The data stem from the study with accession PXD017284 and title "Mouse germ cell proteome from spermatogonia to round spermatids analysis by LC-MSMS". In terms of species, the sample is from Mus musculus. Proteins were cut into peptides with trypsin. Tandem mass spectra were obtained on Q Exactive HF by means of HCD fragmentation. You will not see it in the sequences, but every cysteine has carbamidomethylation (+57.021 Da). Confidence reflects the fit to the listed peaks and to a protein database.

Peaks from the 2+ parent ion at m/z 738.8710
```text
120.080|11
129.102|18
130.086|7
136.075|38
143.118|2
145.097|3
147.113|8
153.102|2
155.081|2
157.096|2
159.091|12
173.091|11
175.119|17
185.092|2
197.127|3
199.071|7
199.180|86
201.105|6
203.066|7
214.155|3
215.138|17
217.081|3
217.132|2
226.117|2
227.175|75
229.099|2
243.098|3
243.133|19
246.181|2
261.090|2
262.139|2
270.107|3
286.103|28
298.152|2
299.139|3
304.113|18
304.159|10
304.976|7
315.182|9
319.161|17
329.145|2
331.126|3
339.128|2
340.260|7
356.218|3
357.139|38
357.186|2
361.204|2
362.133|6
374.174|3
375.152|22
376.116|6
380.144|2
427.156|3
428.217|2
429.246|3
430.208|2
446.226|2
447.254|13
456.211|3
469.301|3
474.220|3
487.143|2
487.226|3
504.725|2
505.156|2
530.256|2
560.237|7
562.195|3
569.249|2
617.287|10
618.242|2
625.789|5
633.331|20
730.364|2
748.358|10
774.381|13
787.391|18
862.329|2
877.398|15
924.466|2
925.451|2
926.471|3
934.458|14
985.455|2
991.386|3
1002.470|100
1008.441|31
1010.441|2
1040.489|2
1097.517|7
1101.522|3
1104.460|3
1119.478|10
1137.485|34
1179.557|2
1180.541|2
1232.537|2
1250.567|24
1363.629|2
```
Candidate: LLIEMEDWKGDK
Reliability: firm, 99%
Other candidates: none found
Theoretical neutral mass: 1475.7330 Da | Mass error: -3.8 ppm | Bonds covered: 10 of 11 | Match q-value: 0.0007 | Measured neutral mass: 1475.727 Da | Specificity: one end was not made by the enzyme
Ion assignments: a2+ = 199.18, b2+ = 227.18, y9+ = 1137.49, y8+ = 1008.44, y10+ = 1250.57, y5+ = 633.33, int(IE) = 243.13, y1-H2O+ = 129.10, y3+ = 319.16, int(IE-CO) = 215.14, y7+ = 877.40, y4+ = 447.25, immonium W = 159.09, y6+ = 748.36, y9-H2O+ = 1119.48, int(WK) = 315.18, y1+ = 147.11, y9-H2O++ = 560.24, b3+ = 340.26, y1-NH3+ = 130.09, int(MED) = 376.12, y10++ = 625.79, int(LIE) = 356.22, y4-H2O+ = 429.25, int(MEDW) = 562.20, int(DWKG) = 487.23, int(IEM) = 374.17, b4+ = 469.30, y2+ = 262.14, int(EM) = 261.09, y9++ = 569.25, int(EMED) = 505.16, int(DWK) = 430.21, precursor-NH3++ = 730.36, y8++ = 504.73